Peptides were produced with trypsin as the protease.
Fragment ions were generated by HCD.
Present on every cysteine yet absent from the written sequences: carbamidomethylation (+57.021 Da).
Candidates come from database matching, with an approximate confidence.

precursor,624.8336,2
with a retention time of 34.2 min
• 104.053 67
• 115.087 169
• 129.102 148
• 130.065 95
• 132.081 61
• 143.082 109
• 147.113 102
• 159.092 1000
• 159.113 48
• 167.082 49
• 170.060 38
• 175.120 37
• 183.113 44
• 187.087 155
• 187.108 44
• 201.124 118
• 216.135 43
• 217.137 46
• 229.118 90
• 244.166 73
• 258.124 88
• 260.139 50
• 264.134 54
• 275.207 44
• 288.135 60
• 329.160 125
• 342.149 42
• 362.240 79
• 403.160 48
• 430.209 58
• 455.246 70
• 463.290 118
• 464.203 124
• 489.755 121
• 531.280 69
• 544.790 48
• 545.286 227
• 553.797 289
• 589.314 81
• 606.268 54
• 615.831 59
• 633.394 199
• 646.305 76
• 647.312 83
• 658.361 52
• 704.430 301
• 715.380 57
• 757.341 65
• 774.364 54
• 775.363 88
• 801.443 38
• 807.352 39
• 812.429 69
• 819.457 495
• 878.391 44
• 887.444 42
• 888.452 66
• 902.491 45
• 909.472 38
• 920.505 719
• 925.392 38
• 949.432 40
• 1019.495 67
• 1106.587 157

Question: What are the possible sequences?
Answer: AAWTDAGLTSKK
Assignment confidence: 99%

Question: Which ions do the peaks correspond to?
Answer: y1 at 147.113, y2 at 275.207, y3 at 362.240, y4 at 463.290, y6 at 633.394, y7 at 704.430, y8 at 819.457, y9 at 920.505, y10 at 1106.587, y10++ at 553.797, y11++ at 589.314, b2 at 143.082, b3 at 329.160, b4 at 430.209, y1-H2O at 129.102, y8-H2O at 801.443, y9-H2O at 902.491, y10-H2O++ at 544.790, y10-NH3++ at 545.286, a2 at 115.087, precursor-H2O++ at 615.831, internal SK at 216.135, internal AW at 258.124, internal WT-CO at 260.139, internal WT at 288.135, internal WTD at 403.160, Imm-W at 159.092